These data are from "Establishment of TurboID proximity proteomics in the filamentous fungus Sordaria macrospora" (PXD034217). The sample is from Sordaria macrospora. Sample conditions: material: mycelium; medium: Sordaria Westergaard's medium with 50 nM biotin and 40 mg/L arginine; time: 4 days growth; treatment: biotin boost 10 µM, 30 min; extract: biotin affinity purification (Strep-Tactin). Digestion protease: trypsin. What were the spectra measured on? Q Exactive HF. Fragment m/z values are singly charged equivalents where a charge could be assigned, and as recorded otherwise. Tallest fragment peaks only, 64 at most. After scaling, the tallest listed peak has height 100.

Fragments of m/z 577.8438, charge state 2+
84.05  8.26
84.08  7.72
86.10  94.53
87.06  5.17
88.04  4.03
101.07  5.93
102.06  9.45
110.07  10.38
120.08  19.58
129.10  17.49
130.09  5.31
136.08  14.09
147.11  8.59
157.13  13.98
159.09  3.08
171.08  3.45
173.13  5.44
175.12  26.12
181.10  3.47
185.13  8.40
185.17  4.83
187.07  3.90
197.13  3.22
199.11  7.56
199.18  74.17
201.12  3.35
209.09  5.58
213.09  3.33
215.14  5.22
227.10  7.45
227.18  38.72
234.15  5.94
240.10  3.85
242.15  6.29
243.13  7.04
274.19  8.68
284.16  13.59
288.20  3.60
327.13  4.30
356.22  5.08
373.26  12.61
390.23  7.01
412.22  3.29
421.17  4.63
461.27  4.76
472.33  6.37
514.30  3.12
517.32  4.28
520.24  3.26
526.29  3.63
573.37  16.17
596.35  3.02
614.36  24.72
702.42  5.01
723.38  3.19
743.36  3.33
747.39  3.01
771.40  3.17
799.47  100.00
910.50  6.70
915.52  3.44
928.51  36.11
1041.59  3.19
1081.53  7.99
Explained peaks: 175.12 (y1 +R), 274.19 (y2 +V), 373.26 (y3 +V), 472.33 (y4 +V), 573.37 (y5 +T), 702.42 (y6 +E), 799.47 (y7 +P), 928.51 (y8 +E), 227.18 (b2 +II), 356.22 (b3 +E), 910.50 (y8-H2O), 199.18 (a2), 173.13 (internal TV-CO), 199.11 (internal EP-CO), 201.12 (internal TV), 209.09 (internal EP-H2O), 215.14 (internal IE-CO), 227.10 (internal EP), 243.13 (internal IE), 526.29 (internal PETVV), 84.05 (imm. E-H2O), 86.10 (imm. L/I), 102.06 (imm. E)
Possible identities:
1. IIEPETVVVR (0.99)
Monoisotopic mass: 1153.6707 Da; Share of listed intensity explained: 65%; Protein: DEAD/DEAH box helicase (SMACR_01134, A0A8S8ZM46); Taxon: Sordaria macrospora; Neutral mass: 1153.673 Da